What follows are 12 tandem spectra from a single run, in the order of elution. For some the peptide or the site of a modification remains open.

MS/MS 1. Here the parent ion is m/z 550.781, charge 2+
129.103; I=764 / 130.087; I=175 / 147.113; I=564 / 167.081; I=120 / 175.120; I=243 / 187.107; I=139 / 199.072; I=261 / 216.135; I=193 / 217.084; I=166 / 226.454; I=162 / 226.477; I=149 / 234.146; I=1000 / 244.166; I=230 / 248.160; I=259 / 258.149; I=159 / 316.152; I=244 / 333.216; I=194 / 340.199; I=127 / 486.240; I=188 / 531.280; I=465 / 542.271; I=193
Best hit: none found

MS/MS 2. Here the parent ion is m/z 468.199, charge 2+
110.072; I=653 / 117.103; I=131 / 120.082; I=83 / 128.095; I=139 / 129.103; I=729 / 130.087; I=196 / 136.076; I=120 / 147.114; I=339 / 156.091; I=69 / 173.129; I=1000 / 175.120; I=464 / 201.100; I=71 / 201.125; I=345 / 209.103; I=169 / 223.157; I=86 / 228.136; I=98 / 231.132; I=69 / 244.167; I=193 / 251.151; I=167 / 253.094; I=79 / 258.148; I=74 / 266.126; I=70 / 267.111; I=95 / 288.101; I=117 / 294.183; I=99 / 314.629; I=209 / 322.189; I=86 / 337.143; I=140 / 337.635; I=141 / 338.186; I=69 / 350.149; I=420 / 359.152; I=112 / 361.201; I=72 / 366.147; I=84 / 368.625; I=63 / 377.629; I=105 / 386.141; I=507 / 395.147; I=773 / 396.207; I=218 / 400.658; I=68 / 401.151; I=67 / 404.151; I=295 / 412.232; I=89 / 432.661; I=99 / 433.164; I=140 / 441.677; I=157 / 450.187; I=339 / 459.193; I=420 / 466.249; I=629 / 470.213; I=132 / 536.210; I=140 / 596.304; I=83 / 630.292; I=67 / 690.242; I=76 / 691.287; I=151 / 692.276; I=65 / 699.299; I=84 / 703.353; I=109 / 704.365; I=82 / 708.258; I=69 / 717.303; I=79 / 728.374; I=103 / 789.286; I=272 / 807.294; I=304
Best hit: unknown

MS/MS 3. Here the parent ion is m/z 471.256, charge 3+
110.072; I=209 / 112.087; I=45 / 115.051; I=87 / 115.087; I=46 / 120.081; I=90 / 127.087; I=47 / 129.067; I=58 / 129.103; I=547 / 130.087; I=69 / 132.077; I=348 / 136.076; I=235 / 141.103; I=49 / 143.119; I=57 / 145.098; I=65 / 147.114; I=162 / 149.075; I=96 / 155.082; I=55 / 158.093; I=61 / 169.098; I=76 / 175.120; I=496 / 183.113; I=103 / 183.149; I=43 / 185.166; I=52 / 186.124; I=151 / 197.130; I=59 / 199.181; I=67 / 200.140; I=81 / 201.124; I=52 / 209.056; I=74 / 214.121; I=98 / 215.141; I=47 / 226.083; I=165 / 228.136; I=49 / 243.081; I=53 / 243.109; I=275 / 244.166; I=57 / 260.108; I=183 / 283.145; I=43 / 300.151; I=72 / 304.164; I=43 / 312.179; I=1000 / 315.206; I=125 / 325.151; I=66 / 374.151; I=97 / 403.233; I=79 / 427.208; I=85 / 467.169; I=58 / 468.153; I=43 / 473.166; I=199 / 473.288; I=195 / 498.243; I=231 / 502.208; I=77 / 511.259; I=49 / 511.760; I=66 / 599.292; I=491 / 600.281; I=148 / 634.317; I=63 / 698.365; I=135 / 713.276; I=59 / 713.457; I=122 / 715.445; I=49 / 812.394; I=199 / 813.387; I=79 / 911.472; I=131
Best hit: NKMLVNITADHR
Confidence: 55%
Fragment annotation:
- 175.12: y1+
- 312.18: y2+
- 427.21: y3+
- 498.24: y4+
- 599.29: y5+
- 300.15: y5++
- 158.09: y1-NH3+
- 110.07: immonium H
- 112.09: immonium R-NH3

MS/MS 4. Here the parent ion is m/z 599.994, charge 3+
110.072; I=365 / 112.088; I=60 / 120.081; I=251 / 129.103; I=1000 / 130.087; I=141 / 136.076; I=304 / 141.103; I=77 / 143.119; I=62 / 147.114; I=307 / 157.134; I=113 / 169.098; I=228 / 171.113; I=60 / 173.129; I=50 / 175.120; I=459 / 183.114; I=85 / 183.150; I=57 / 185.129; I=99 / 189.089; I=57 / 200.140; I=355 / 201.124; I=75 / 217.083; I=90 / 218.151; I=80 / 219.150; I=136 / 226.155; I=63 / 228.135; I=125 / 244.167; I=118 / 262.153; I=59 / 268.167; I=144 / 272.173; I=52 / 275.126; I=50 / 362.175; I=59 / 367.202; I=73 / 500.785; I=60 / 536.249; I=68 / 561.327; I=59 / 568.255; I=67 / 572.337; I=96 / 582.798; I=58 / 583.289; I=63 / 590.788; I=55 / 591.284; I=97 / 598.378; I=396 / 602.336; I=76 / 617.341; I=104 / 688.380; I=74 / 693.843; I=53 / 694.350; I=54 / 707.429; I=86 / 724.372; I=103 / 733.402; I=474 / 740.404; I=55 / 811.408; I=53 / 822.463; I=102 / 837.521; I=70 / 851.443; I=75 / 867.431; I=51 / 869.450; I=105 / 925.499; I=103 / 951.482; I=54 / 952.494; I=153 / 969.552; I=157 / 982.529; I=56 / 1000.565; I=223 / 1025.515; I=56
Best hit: IAVKPYTDVAVHHYGK
Confidence: 65%
Fragment annotation:
- 147.11: y1+
- 367.20: y3+
- 811.41: y7+
- 1025.52: y9+
- 693.84: y12++
- 185.13: b2+
- 129.10: y1-H2O+
- 130.09: y1-NH3+
- 969.55: b9-H2O+
- 157.13: a2+
- 110.07: immonium H
- 136.08: immonium Y
- 694.35: y12++ 13C

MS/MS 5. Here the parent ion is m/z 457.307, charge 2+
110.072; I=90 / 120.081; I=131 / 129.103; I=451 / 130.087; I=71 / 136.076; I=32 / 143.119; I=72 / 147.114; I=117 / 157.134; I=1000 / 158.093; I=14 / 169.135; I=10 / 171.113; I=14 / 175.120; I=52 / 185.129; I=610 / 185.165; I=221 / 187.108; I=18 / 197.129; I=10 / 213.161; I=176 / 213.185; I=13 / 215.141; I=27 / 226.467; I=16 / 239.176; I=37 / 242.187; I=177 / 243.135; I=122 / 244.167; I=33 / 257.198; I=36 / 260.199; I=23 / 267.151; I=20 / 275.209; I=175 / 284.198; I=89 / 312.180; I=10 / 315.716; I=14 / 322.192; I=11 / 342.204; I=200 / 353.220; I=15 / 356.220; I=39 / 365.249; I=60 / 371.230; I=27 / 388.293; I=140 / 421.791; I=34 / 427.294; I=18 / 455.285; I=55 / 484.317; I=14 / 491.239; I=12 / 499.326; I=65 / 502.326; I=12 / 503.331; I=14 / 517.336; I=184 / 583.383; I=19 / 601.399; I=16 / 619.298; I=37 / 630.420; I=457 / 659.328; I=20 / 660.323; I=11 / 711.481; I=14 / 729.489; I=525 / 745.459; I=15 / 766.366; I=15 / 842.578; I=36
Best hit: ALVLELKK
Confidence: 95%
Modifications: none
Matched intensity: 87%
Fragment annotation:
- 147.11: y1+
- 275.21: y2+
- 388.29: y3+
- 517.34: y4+
- 630.42: y5+
- 315.72: y5++
- 729.49: y6+
- 365.25: y6++
- 842.58: y7+
- 421.79: y7++
- 185.13: b2+
- 284.20: b3+
- 129.10: y1-H2O+
- 130.09: y1-NH3+
- 257.20: y2-H2O+
- 499.33: y4-H2O+
- 711.48: y6-H2O+
- 157.13: a2+
- 185.17: internal LV-CO
- 213.16: internal LV
- 215.14: internal LE-CO
- 242.19: internal LK
- 243.14: internal LE
- 342.20: internal VLE
- 353.22: internal ELK-H2O
- 356.22: internal LEL
- 371.23: internal ELK
- 455.29: internal LVLE
- 484.32: internal LELK

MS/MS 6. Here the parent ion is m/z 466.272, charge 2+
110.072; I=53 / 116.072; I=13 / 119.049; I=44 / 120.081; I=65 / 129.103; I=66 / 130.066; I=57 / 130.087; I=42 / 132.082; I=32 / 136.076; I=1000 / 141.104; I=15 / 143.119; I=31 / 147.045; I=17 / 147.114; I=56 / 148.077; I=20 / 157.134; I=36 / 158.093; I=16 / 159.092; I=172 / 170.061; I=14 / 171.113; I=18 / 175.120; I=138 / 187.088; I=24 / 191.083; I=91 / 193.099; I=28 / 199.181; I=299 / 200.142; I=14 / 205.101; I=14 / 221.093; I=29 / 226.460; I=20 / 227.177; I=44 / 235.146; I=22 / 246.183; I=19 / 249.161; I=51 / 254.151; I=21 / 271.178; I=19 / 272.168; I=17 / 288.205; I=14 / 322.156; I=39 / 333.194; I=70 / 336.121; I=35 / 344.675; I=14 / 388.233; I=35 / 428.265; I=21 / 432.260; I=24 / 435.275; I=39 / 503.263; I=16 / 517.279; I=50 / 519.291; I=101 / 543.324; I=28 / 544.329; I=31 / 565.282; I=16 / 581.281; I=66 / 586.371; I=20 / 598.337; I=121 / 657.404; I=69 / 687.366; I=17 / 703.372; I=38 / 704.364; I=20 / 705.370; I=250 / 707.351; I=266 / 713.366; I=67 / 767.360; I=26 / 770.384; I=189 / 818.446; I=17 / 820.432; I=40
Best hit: LIWSSGIR
Confidence: 90%
Modifications: none
Matched intensity: 26%
Fragment annotation:
- 175.12: y1+
- 288.21: y2+
- 432.26: y4+
- 519.29: y5+
- 705.37: y6+
- 818.45: y7+
- 227.18: b2+
- 158.09: y1-NH3+
- 271.18: y2-NH3+
- 687.37: y6-H2O+
- 344.68: y6-NH3++
- 199.18: a2+
- 159.09: immonium W
Probable co-eluting peptide: YGDYFLR, charge 2, m/z 467.23; its peaks: b2+ 221.09, b3+ 336.12, y3+ 435.28, y4+ 598.34, y5+ 713.37, y6+ 770.38

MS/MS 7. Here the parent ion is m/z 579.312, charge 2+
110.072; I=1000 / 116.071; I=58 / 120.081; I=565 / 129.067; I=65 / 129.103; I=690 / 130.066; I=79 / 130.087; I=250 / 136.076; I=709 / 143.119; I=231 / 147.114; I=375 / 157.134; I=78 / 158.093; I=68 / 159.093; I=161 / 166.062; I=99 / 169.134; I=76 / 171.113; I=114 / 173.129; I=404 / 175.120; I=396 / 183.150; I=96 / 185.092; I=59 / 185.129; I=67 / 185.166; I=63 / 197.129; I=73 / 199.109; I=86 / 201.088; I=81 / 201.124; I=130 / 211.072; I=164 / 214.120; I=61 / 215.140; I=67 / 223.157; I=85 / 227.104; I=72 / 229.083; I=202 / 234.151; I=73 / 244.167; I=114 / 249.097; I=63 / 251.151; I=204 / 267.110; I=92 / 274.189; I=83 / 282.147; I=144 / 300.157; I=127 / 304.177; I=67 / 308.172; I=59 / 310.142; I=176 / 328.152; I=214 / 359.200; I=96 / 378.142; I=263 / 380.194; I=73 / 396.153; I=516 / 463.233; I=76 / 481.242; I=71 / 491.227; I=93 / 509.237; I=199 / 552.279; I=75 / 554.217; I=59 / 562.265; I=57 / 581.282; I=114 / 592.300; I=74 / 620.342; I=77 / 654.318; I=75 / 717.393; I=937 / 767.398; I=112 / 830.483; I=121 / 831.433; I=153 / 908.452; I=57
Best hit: no peptide assigned

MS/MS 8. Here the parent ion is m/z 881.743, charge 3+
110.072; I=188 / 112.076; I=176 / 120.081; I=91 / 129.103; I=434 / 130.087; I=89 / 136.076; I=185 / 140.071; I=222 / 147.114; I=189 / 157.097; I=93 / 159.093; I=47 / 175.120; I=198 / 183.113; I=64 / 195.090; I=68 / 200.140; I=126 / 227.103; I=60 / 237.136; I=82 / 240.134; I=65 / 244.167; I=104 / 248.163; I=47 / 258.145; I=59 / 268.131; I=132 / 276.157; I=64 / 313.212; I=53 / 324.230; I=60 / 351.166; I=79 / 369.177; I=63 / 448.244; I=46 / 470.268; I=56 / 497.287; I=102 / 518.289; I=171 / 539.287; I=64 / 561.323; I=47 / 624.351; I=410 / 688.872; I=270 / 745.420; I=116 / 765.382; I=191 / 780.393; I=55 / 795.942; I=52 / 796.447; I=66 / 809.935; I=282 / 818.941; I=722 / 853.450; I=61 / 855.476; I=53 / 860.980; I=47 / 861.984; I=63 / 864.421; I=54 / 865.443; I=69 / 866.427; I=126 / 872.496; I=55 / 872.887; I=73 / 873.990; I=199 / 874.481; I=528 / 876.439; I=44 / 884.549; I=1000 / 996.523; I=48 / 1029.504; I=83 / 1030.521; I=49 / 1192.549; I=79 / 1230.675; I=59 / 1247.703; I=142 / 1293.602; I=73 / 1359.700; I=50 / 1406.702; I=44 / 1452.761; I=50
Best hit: QVGGSEADMMAANELNAHASLQSSPK
Confidence: 40%
Other candidates: KMSFFRYLYATEMNGYIDHEK (15%)
Fragment annotation, assuming the first:
- 147.11: y1+
- 244.17: y2+
- 129.10: y1-H2O+
- 130.09: y1-NH3+
- 157.10: y3-H2O++
- 876.44: y17-NH3++
- 268.13: b3-NH3+
- 200.14: a2+
- 110.07: immonium H

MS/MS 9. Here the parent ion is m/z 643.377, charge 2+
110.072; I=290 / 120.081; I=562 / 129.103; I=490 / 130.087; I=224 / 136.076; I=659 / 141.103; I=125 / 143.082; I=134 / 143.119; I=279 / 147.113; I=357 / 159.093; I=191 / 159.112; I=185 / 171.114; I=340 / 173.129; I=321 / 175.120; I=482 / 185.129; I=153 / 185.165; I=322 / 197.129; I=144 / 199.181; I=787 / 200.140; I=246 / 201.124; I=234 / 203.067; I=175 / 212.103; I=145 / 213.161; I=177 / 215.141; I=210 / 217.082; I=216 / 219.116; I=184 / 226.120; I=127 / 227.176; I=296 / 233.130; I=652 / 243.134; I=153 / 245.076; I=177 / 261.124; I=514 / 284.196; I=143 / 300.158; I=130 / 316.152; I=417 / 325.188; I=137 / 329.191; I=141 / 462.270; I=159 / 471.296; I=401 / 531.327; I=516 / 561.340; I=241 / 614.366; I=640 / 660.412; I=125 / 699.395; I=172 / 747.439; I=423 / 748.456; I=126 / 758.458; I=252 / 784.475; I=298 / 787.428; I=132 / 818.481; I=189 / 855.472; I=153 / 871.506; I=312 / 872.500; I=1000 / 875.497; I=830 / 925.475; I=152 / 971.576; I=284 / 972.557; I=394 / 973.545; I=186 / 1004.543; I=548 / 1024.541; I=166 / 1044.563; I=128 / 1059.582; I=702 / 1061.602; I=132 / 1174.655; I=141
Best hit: LLSTSGLPQLTR
Confidence: 95%
Modifications: none
Matched intensity: 20%
Fragment annotation:
- 175.12: y1+
- 614.37: y5+
- 784.48: y7+
- 871.51: y8+
- 972.56: y9+
- 1059.58: y10+
- 227.18: b2+
- 199.18: a2+

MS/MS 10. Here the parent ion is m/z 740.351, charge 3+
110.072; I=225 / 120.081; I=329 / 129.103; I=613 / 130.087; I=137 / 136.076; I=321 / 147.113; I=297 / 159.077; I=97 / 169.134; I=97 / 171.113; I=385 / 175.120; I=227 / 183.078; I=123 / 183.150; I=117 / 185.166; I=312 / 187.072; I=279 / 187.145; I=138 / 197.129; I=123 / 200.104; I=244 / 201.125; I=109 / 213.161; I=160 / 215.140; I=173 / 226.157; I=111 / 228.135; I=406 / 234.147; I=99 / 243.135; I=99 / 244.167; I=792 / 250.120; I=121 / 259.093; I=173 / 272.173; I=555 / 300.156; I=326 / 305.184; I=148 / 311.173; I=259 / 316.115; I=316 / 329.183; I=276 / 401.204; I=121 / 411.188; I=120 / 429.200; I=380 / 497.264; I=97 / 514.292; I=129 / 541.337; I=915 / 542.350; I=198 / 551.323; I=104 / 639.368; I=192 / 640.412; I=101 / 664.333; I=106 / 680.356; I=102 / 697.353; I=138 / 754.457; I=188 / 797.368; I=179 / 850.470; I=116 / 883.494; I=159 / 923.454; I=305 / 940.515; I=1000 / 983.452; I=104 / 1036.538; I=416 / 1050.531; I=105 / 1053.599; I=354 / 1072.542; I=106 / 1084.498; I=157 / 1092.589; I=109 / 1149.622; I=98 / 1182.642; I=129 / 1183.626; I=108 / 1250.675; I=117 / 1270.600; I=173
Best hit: unidentified

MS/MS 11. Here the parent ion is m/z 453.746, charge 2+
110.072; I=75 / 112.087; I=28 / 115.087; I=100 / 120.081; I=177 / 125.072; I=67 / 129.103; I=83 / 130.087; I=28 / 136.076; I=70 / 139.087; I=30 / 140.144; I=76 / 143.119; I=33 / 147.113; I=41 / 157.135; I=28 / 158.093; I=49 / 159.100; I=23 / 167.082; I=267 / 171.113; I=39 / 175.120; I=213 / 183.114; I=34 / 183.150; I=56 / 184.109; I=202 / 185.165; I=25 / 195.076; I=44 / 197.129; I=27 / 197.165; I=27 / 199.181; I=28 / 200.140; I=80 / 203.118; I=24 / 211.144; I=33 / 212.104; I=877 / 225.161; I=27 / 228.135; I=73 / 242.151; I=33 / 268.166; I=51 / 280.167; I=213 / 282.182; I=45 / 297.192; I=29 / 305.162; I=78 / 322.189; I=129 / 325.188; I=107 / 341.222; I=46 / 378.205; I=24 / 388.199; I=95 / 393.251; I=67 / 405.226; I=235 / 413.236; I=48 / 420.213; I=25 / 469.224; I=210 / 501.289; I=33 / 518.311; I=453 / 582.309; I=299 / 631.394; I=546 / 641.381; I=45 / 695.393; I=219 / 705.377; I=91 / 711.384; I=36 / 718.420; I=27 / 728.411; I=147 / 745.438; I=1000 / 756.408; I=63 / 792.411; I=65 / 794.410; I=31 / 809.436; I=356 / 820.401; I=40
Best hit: no peptide assigned

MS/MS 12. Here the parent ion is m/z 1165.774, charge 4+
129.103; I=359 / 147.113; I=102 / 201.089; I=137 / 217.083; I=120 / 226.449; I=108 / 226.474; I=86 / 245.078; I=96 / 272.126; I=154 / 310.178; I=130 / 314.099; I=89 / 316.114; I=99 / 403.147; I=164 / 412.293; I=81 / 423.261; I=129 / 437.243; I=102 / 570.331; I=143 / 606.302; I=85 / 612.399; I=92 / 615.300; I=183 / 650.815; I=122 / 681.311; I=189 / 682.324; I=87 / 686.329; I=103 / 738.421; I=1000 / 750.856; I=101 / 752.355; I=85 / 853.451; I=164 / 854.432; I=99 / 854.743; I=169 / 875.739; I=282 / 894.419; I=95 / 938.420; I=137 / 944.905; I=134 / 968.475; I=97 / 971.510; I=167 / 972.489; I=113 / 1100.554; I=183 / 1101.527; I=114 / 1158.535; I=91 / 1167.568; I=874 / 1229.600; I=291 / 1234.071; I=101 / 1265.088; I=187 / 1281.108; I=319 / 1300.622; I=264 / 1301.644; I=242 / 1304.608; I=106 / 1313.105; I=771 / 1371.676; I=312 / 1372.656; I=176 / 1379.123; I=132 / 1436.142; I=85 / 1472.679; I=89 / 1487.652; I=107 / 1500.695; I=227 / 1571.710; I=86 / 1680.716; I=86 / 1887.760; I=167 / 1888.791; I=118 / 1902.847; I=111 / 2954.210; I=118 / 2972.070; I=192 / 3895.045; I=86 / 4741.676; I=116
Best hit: none found

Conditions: The digesting enzyme was trypsin. Spectra were acquired by HCD fragmentation.